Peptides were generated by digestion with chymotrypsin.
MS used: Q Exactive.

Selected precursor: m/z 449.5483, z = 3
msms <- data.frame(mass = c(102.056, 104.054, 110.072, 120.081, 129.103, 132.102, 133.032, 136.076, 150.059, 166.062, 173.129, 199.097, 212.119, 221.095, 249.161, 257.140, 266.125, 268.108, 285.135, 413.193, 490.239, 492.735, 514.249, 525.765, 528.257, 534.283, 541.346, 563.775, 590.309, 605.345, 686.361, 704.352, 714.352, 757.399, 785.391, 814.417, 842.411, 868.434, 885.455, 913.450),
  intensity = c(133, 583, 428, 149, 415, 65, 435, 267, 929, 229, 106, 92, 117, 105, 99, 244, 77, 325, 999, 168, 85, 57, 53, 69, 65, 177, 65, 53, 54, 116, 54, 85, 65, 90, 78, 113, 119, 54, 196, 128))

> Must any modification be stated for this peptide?
No, none.

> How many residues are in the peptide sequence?
It has 12 residues.

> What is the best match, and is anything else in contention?
FHQTENARAAAM
Chance of being right: 99%

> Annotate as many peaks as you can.
b2 285.135, y1 150.059, imm. M 104.054, imm. H 110.072, a2 257.140, b3 413.193, imm. F 120.081, imm. E 102.056, y2 221.095, y7 704.352, internal HQ 266.125, b9^2 528.257, b8^2 492.735, y6 590.309, b10^2 563.775

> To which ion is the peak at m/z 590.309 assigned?
Peak at m/z 590.309, assigned y6: the last 6 residues (ARAAAM), charge 1+.

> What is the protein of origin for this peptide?
Putative Nitrite oxidoreductase, alpha subunit (NITMOv2_4538, A0A0K2GJY5), residues 534 to 545.

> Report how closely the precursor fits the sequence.
The theoretical value, m/z 449.5472, yields a relative error of +2.5 ppm.

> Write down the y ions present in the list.
y1, y2, y6 and y7.